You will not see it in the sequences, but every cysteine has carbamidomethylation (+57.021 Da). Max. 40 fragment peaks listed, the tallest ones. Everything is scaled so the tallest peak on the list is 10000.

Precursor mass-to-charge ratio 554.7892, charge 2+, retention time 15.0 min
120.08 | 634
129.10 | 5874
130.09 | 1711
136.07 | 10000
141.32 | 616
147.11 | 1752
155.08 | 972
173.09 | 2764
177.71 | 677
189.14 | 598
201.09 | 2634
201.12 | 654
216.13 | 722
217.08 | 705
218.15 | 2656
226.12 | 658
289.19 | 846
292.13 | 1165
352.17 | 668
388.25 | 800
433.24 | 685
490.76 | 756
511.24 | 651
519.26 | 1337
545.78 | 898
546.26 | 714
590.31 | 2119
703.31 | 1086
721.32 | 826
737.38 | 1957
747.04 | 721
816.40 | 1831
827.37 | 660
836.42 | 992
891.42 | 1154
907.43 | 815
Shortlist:
  AGDKFSDVAAK (prob. 90%)
Elemental formula: C48H77N13O17
Calculated monoisotopic mass: 1107.5560 Da
Explained intensity: 49%
Cleavages seen: 8 of 10
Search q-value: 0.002
Source protein: ATP-citrate synthase (acly-2, P90731)
Protein positions: 35-45
Taxon: Caenorhabditis elegans
Neutral mass: 1107.564 Da
Residues whose order the peaks leave open: A1-G2, S6-D7
Matched peaks:
ion	m/z
Imm-F	120.08
y1-H2O	129.10
y1-NH3	130.09
y1	147.11
y2-NH3	201.12
y2	218.15
y3	289.19
y4	388.25
y8(2+)	433.24
y9(2+)	490.76
b5	519.26
p-H2O(2+)	545.78
p-NH3(2+)	546.26
y6	590.31
b7-H2O	703.31
b7	721.32
y7	737.38
b9	891.42

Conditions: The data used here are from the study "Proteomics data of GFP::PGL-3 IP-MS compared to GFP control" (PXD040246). Organism of origin: Caenorhabditis elegans. Immunoprecipitation-mass spectrometry was used to identify protein components of PGL granules in heat-stressed Caenorhabditis elegans embryos. GFP::PGL-3 was pulled down with GFP-Trap beads from extracts of embryos grown at 26 °C and compared with a GFP-only control pull-down. Sample conditions: material: embryos; treatment: heat stress (26 °C); extract: GFP-Trap immunoprecipitation. The protease used was trypsin. Instrument used: Orbitrap Exploris 480. Fragmentation used: HCD.